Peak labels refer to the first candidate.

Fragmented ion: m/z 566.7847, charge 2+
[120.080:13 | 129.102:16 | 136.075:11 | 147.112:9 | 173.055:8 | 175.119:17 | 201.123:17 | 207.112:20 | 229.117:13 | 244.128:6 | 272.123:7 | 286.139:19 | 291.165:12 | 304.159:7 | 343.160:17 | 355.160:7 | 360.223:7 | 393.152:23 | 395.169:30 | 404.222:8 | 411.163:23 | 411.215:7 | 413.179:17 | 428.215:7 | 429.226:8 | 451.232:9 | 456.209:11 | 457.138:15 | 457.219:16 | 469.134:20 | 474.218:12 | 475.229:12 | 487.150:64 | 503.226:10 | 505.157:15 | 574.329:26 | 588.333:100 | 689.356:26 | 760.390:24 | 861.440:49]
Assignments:
- 175.12: y1+
- 404.22: y3+
- 574.33: y5+
- 689.36: y6+
- 760.39: y7+
- 861.44: y8+
- 173.06: b2+
- 272.12: b3+
- 355.16: b4-H2O+
- 244.13: a3+
- 286.14: internal DGI
First choice: DGVTADGITQR [99%]
Intensity explained: 27%; Bond coverage: 7 of 10; Protein match: Secretin GspD (epsD, P45779); Residues: 612-622

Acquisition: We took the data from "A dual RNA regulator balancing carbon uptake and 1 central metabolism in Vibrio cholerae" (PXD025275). Sample organism: Vibrio cholerae O1 biovar El Tor str. N16961. Recorded for this sample: material: cell lysate immunoprecipitate; genotype: wild type with SPA-tagged vcdP over-expression plasmid; treatment: anti-FLAG pull-down; medium: LB; time: mid-log phase. Digestion of the proteins employed trypsin. Measured on Q Exactive Plus (HCD).